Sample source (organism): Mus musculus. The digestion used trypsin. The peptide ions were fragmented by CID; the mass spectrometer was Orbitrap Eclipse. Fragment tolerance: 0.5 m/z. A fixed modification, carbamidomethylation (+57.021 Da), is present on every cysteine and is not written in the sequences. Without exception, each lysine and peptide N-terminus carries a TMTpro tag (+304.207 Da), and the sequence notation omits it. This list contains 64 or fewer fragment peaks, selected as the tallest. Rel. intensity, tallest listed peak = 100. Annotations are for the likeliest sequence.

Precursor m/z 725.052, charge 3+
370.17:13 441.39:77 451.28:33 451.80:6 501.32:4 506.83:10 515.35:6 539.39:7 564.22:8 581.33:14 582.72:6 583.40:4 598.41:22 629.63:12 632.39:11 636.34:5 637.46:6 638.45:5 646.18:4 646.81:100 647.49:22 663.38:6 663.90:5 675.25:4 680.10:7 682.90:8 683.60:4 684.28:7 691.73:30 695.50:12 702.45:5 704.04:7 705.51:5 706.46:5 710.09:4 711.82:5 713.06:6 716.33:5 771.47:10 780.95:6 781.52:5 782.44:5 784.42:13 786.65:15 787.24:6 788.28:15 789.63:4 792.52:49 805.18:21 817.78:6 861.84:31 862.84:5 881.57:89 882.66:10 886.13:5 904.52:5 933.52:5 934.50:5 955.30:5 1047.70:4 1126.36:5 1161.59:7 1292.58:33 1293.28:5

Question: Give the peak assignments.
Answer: y1 +K 451.28 | y2 +F 598.41 | y3 +W 784.42 | y4 +P 881.57 | y4++ 441.39 | y5++ +M 506.83 | y9++ 691.73 | b3 +NML 663.38 | b4 +E 792.52 | b8 1161.59 | b9 +M 1292.58 | b9++ 646.81 | b10++ +P 695.50 | b11++ +W 788.28 | b12++ +F 861.84 | b8++ or y2-NH3 581.33 | y4 isotope 882.66

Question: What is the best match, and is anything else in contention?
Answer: NMLEPSANMPWFK - secure

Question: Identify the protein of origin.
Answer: Elongation factor 1-alpha 1 (Eef1a1, P10126), residues 200 to 212.

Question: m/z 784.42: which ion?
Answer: At m/z 784.42: y3, corresponding to the last 3 residues (WFK), charge 1+.

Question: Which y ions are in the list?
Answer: y1, y2, y3, y4, y5 and y9.